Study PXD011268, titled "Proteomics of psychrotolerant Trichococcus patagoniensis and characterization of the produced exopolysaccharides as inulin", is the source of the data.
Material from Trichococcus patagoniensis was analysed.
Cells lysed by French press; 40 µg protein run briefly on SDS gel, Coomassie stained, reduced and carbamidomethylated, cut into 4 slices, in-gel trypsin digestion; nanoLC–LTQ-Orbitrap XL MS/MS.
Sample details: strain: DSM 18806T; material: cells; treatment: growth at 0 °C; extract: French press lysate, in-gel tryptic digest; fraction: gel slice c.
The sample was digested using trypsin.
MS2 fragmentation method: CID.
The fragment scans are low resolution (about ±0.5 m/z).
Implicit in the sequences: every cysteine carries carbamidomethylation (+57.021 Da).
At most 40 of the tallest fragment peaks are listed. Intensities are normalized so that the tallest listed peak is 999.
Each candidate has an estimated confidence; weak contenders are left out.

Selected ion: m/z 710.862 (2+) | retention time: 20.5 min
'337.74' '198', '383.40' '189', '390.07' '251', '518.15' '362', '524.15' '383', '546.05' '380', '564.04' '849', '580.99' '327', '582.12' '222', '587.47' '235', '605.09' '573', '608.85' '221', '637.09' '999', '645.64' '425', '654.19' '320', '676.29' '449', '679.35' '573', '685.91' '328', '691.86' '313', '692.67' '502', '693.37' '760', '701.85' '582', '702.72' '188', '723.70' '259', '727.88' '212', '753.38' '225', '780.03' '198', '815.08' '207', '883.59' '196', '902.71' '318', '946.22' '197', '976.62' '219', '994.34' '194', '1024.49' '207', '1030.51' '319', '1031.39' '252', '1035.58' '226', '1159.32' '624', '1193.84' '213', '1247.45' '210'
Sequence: ILAENGFASKQNE 0.99
Formula: C61H97N17O22; Matched intensity: 27%; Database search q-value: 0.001; Measured neutral mass: 1419.709 Da; Residues whose order the peaks leave open: L2-E4, N5-F7, N12-E13
Ions assigned: y3 390.07; y4 518.15; b5-NH3 524.15; y5 605.09; y12(2+) 654.19; y6 676.29; prec-H2O(2+) 701.85; y9 994.34; b11 1159.32